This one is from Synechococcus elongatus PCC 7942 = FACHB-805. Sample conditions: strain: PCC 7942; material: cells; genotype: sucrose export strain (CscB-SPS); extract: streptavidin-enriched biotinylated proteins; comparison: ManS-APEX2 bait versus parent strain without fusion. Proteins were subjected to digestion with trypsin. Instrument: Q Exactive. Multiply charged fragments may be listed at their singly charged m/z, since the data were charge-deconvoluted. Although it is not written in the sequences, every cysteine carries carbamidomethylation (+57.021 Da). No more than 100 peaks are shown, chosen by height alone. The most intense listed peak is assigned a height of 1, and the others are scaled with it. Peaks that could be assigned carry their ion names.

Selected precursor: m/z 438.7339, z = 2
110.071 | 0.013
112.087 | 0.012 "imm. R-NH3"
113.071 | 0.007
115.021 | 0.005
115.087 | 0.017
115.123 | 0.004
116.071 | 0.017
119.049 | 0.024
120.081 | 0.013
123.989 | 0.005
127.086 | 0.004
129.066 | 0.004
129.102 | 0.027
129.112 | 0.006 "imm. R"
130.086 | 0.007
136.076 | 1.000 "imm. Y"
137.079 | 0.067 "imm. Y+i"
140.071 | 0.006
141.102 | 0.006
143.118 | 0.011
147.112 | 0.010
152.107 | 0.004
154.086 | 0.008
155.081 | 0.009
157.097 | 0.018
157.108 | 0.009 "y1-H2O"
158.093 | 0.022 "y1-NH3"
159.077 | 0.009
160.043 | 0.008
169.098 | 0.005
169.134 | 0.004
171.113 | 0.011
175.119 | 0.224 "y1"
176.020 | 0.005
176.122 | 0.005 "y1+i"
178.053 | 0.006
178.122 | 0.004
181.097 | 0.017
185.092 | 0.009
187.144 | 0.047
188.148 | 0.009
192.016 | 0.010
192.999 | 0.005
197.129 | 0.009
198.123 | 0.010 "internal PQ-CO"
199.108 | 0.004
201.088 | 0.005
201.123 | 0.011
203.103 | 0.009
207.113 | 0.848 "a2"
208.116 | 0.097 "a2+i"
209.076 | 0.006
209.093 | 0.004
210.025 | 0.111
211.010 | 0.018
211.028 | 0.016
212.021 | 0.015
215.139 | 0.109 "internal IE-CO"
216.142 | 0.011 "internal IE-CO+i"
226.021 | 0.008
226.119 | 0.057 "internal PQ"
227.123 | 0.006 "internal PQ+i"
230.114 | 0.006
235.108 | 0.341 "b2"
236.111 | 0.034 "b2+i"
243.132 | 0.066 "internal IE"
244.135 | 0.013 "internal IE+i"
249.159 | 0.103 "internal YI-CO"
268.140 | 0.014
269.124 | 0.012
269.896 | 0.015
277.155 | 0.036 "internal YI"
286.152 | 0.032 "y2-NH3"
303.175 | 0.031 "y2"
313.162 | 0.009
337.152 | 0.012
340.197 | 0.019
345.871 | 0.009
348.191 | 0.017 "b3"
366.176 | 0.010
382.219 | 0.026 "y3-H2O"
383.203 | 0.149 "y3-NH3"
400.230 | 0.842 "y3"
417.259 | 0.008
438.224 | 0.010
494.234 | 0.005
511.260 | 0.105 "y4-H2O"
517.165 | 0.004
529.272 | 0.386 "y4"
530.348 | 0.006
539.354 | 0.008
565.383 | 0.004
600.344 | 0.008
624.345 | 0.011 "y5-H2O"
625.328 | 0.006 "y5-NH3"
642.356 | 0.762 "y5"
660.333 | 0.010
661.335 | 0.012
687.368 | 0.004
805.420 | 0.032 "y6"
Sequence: AYIEPQR 99%
Modified residues: none | Calculated mass: 875.4501 Da | Explained intensity: 88% | Bonds covered: 6 of 6 | Residues the ladder does not order: none